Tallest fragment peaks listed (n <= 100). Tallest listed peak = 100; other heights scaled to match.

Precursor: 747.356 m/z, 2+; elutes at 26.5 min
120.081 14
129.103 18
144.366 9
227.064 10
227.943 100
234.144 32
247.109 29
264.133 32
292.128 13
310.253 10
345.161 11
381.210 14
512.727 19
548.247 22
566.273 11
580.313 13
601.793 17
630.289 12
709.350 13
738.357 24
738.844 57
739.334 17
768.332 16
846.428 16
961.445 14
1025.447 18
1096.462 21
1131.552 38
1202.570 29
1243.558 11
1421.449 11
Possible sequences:
  QYAGLDHEQAFSK [secure, 99%]
Modifications: none
Monoisotopic mass: 1492.6947 Da
Matched intensity: 70%
Bond coverage: 7 of 12
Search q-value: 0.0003
From protein: Sigma non-opioid intracellular receptor 1 (Sigmar1, A0AAX6NWF8)
Protein's organism: Heterocephalus glaber
Stretches of unproven order: Q1-Y2, G4-L5, D6-H7, Q9-A10, S12-K13
Assignments:
120.081,imm. F
129.103,y1-H2O
234.144,y2
264.133,a2
292.128,b2
345.161,b3-H2O
381.210,y3
512.727,b9-H2O^2
548.247,b10-H2O^2
566.273,y10^2
580.313,y5
601.793,y11^2
630.289,b6-H2O
709.350,y6
738.357,parent-H2O^2
738.844,parent-NH3^2
768.332,b7-NH3
961.445,y8
1025.447,b9-NH3
1096.462,b10-NH3
1131.552,y10
1202.570,y11
1243.558,b11-NH3

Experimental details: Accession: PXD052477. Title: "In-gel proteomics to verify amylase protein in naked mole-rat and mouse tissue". Organisms in this study: Mus musculus and Heterocephalus glaber. Recorded for this sample: extract: in-gel tryptic digest. The proteins underwent trypsin digestion. MS instrument: Orbitrap Exploris 480 | fragmentation: HCD.